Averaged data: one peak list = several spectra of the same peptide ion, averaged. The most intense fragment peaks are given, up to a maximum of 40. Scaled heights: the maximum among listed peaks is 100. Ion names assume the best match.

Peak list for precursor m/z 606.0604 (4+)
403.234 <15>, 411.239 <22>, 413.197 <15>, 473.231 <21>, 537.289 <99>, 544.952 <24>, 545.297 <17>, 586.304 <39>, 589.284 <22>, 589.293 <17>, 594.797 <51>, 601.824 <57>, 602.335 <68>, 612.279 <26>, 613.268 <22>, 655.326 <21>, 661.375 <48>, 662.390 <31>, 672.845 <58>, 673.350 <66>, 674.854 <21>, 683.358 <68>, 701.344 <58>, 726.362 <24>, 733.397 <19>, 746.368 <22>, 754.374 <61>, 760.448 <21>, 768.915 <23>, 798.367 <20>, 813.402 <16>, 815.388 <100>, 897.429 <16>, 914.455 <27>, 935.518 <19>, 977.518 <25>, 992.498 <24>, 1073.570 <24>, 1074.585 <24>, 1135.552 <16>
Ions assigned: 411.24 [y3+ +HVR], 661.38 [y5+ +HI], 760.45 [y6+ +V], 1073.57 [y9+ +PSE], 537.29 [y9++], 594.80 [y10++ +D], 672.85 [y12++ +GV], 754.37 [y13++ +Y], 473.23 [b4+], 586.30 [b5+ +L], 701.34 [b6+ +D], 815.39 [b7+ +N], 914.46 [b8+ +V], 798.37 [b7-NH3+], 897.43 [b8-NH3+], 673.35 [a6+], 413.20 [internal-PSEV], 662.39 [y5+ isotope], 1074.59 [y9+ isotope]
Possible peptides:
* LPDFLDNVYGVDPSEVHIHVR, near certain, 99%
Modified residues: none
Chemical formula: C110H165N29O33
Calculated mass: 2420.2125 Da
Backbone bonds with an ion: 11 of 20
Order not fixed by the main ion series: L1-F4, G10-V11, P13-E15, H17-I18, H19-R21

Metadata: Biological source: Zea mays. Fragmentation method: CID.